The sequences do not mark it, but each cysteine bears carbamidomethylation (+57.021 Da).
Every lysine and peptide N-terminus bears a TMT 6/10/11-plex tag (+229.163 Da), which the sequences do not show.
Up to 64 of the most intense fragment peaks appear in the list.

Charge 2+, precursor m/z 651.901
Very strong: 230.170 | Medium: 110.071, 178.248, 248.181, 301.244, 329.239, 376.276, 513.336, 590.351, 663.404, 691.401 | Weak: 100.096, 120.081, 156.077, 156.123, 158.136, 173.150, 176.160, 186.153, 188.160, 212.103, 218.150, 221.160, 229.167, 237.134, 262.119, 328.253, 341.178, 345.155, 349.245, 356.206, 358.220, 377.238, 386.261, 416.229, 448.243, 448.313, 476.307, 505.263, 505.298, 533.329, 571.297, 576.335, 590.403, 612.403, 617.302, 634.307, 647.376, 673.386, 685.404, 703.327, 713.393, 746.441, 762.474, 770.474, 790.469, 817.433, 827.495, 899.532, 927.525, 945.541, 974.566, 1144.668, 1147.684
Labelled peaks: 376.276 y1 +K; 513.336 y2 +H; 612.403 y3 +V; 770.474 y5 +GT; 827.495 y6 +G; 974.566 y7 +F; 329.239 b1 +V; 476.307 b2 +F; 533.329 b3 +G; 590.351 b4 +G; 691.401 b5 +T; 790.469 b6 +V; 927.525 b7 +H; 673.386 b5-H2O; 301.244 a1; 448.313 a2; 663.404 a5; 762.474 a6; 899.532 a7; 237.134 internal VH; 262.119 internal FGG; 110.071 immonium H; 120.081 immonium F; 230.170 tag ion
Proposed sequence: VFGGTVHK (0.99)
Modifications: only the fixed ones | Chemical formula: C55[13C]8H101N13[15N]2O14 | Theoretical neutral mass: 1301.7862 Da | Intensity explained: 69% | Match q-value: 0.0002 | Protein: GMP synthase [glutamine-hydrolyzing] (GMPS, P49915) | Taxon: Homo sapiens | Measured neutral mass: 1301.787 Da | Residues whose order the peaks leave open: none

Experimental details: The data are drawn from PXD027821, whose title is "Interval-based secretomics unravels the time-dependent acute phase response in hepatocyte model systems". In terms of species, the sample is from Homo sapiens. Sample conditions: material: secretome (cell culture supernatant). The peptides come from proteins digested with trypsin. Acquisition instrument: Q Exactive.